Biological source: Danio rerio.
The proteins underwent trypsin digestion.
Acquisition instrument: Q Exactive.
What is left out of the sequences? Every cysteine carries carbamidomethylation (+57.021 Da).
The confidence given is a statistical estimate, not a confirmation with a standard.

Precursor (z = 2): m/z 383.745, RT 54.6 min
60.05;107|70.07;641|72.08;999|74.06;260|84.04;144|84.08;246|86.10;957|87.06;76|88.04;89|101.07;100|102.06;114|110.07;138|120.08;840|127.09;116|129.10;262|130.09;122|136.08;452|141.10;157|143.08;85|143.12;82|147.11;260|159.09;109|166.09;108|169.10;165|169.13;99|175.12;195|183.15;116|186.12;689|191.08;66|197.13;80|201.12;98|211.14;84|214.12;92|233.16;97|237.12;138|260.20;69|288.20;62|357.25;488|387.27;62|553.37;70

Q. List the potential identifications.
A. NVPVPLK (90%)

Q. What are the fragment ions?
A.
147.11 → y_1 +K
260.20 → y_2 +L
357.25 → y_3 +P
553.37 → y_5 +PV
214.12 → b_2 +NV
129.10 → y_1-H2O
130.09 → y_1-NH3
87.06 → a_1
186.12 → a_2
169.13 → internal VP-CO
183.15 → internal PL-CO
197.13 → internal VP
211.14 → internal PL
70.07 → Imm-P
72.08 → Imm-V
84.08 → Imm-K-NH3
86.10 → Imm-L/I

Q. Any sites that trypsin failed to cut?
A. Zero.

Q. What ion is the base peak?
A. For m/z 72.08, the assignment is Imm-V: the immonium ion of valine.

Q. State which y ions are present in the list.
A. y1, y2, y3 and y5.

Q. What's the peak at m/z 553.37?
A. You are looking at y_5 at m/z 553.37, which corresponds to the last 5 residues (PVPLK), charge 1+.